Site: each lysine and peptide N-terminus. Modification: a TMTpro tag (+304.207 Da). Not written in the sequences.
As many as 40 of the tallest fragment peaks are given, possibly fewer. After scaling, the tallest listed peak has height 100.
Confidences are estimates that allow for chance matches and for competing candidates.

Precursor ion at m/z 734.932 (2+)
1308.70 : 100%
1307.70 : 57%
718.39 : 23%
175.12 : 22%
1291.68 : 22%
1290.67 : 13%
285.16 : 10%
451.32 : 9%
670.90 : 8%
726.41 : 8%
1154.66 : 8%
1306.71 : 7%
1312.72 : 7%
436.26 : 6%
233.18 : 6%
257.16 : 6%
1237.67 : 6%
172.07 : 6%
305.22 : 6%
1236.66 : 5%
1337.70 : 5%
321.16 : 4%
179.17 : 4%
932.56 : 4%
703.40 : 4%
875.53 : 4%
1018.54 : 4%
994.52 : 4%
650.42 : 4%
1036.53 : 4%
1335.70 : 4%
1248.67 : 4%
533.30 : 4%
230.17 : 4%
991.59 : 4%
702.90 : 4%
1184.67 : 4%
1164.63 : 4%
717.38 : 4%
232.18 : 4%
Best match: MTGPQAQK (prob. 90%)
Molecular formula: C51[13C]14H111N13[15N]4O18S
Share of listed intensity explained: 9%
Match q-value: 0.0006
Organism: Mus musculus
Observed mass: 1467.849 Da
Annotated peaks:
305.22 → whole tag
436.26 → b1
451.32 → y1
650.42 → y3
875.53 → y5
932.56 → y6
1018.54 → b7

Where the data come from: Derived from Mus musculus. Conditions of this sample: run type: fraction series; material: hippocampus; fraction: 1. The protease here was trypsin. The peptide ions were fragmented by HCD; the mass spectrometer was Orbitrap Exploris 480.